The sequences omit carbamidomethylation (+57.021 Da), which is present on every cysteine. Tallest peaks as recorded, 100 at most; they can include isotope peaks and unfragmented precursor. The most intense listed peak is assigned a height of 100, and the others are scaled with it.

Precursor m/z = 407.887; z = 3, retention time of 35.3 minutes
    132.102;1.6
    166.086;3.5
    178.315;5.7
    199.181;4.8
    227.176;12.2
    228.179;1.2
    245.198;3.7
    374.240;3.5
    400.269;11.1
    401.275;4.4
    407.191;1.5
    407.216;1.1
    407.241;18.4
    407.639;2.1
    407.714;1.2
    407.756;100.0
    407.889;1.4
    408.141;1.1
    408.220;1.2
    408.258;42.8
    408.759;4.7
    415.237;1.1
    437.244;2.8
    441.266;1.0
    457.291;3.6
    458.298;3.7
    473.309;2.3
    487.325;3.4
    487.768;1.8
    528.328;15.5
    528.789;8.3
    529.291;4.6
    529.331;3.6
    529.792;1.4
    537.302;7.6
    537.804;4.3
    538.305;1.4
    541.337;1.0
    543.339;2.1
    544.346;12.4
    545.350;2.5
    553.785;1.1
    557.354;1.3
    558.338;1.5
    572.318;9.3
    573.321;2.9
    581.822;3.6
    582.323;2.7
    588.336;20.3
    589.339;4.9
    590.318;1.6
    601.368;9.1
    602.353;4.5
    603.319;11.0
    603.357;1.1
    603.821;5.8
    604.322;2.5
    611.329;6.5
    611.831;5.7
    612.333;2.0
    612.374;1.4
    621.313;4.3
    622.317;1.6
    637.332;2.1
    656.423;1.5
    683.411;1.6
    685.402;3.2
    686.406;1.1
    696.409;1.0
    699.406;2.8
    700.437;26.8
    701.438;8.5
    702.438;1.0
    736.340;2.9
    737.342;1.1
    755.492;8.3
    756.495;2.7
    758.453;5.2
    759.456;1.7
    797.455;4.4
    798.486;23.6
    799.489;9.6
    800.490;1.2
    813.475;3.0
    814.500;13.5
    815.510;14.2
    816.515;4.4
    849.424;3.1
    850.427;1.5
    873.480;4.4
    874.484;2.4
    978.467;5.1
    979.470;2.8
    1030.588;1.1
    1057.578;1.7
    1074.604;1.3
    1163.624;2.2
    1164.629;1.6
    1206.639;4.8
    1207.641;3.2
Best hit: VKELDRDTVF (confident, 99%)
Elemental formula: C54H88N14O18; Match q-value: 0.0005; Protein: Alpha-1-antitrypsin (SERPINA1, P01009); Residues: 197-206; Precursor neutral mass: 1220.639 Da; Residues whose order the peaks leave open: none
Assignments: 166.086 = y1; 245.198 = c2; 374.240 = c3; 407.889 = prec³⁺; 408.220 = prec³⁺+i; 437.244 = c7²⁺; 487.325 = c4; 487.768 = c8²⁺; 528.789 = b9²⁺; 529.291 = b9²⁺+i; 529.792 = b9²⁺+2i; 537.302 = c9²⁺; 537.804 = c9²⁺+i; 538.305 = c9²⁺+2i; 553.785 = z9²⁺; 611.329 = prec²⁺; 611.831 = prec²⁺+i; 612.333 = prec²⁺+2i; 621.313 = z5; 622.317 = z5+H; 637.332 = y5; 736.340 = z6; 737.342 = z6+i; 758.453 = c6; 759.456 = c6+i; 849.424 = z7; 850.427 = z7+H; 873.480 = c7; 874.484 = c7+i; 978.467 = z8; 979.470 = z8+H

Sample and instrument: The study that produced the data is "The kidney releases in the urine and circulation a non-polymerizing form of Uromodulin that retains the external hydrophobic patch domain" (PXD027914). Sample origin: Homo sapiens. Sample details: method: Orbitrap Fusion Lumos, chymotrypsin digest, EThcD. Proteolysis was carried out with chymotrypsin. Fragmentation = EThcD.